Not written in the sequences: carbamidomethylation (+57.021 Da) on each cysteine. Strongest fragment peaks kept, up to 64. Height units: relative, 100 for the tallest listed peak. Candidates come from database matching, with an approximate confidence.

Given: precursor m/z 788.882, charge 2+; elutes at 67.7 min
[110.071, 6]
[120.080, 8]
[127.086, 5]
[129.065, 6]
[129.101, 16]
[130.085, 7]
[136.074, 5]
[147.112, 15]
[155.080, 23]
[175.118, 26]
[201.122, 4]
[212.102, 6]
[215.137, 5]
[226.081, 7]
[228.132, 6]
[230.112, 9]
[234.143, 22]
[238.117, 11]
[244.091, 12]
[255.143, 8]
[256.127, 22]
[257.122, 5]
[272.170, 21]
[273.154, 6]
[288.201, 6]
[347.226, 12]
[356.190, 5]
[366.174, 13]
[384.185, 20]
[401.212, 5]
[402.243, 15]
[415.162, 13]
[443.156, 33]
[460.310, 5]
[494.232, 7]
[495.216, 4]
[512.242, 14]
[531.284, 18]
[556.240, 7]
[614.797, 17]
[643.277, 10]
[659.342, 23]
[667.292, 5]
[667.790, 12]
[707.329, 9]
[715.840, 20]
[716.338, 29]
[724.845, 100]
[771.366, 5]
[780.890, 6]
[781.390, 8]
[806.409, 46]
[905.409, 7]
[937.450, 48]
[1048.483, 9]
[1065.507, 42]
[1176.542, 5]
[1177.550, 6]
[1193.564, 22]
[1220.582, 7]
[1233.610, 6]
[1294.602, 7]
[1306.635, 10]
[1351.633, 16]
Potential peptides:
1. GAPGTQQMFQENIR: confident
Mods: none; Molecular formula: C66H105N21O22S; Calculated mass: 1575.7464 Da; Intensity explained: 68%; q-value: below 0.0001; Source protein: Poly (ADP-ribose) polymerase family, member 12a (PARP12, A0A671YKI1); Protein's organism: Sparus aurata; Neutral mass: 1575.749 Da; Stretches of unproven order: G1-A2
Matched peaks: Imm-F (120.080), int(PG-CO) (127.086), b2 (129.065), int(PG) (155.080), y1 (175.118), int(TQ-H2O) (212.102), int(EN-H2O) (226.081), int(NI) (228.132), int(TQ) (230.112), int(PGT-H2O) (238.117), int(EN) (244.091), int(PGT) (256.127), int(QQ) (257.122), y2 (288.201), a5 (356.190), b5-H2O (366.174), b5 (384.185), y3 (402.243), b6-H2O (494.232), b6-NH3 (495.216), b6 (512.242), y4 (531.284), y5 (659.342), y12-H2O++ (715.840), y12-NH3++ (716.338), y12++ (724.845), y6 (806.409), y7 (937.450), y8-NH3 (1048.483), y8 (1065.507), y9-NH3 (1176.542), y9-NH3 M+1 (1177.550), y9 (1193.564), y10 (1294.602), y11 (1351.633)

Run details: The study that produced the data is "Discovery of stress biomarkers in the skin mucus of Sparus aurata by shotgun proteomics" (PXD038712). The biological source of the sample is Sparus aurata. Conditions of this sample: material: skin mucus; treatment: hypoxia. The enzyme used for digestion was trypsin. Acquired on Q Exactive.